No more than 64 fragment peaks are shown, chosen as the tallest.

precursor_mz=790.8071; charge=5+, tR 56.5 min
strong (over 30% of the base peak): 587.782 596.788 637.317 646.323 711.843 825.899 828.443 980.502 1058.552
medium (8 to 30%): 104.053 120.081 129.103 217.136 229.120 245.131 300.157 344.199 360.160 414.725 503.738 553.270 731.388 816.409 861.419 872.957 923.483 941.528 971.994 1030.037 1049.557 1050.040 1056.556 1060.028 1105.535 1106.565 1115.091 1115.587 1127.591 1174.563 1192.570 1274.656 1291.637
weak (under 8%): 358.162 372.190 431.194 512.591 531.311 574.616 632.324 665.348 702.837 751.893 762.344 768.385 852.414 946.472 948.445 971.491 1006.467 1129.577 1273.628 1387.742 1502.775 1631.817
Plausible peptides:
1. PFVPHSPEDVSVMLDAIGVNTIEDLFADIPAEMRPK, very strong, 99%
Modifications: none
Chemical formula: C177H277N43O55S2
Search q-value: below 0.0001
Protein: Probable glycine dehydrogenase (decarboxylating) subunit 1 (gcvPA, Q72C59)
Location: 2-37
Species: Nitratidesulfovibrio vulgaris
Precursor neutral mass: 3948.999 Da
Order not fixed by the main ion series: P1-F2, P4-S6, P7-D9, A31-E32, M33-K36
Annotation:
828.443  y7
637.317  b12-H2O²⁺
825.899  b15²⁺
1058.552  y19²⁺
587.782  b11-H2O²⁺
980.502  y17²⁺
646.323  b12²⁺
596.788  b11²⁺
711.843  b13²⁺
816.409  y14²⁺
861.419  b16²⁺
941.528  y8
1127.591  y10
360.160  internal MLD
1274.656  y11
104.053  imm. M
1050.040  y19-NH3²⁺
414.725  y7²⁺
872.957  y15²⁺
1056.556  y9
923.483  y16²⁺
245.131  b2
1115.587  y20²⁺ M+1
553.270  b10²⁺
229.120  internal LD
344.199  b3
1291.637  b12
1174.563  b11-H2O
1192.570  b11
971.994  y17-NH3²⁺
503.738  b9²⁺
217.136  a2
1105.535  b10
1030.037  y18²⁺
120.081  imm. F
1115.091  y20²⁺
1106.565  y20-NH3²⁺
300.157  internal LDA
129.103  y1-H2O
731.388  y6
1273.628  b12-H2O
531.311  y4
971.491  y17-H2O²⁺
372.190  internal GVNT
768.385  b14²⁺
1631.817  y14
1006.467  b9
702.837  b13-H2O²⁺
1387.742  y12
665.348  b6
1502.775  y13
751.893  y13²⁺
946.472  b18²⁺
852.414  b16-H2O²⁺
358.162  internal IED

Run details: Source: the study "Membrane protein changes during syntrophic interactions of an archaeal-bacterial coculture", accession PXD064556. The study covers Nitratidesulfovibrio vulgaris str. Hildenborough and Methanococcus maripaludis S2. The sample: material: whole cells; medium: CCMA medium, anaerobic, 37 °C; time: stationary phase. The protein sample was treated with trypsin for digestion. Instrument: Orbitrap Exploris 480 (fragmentation by HCD).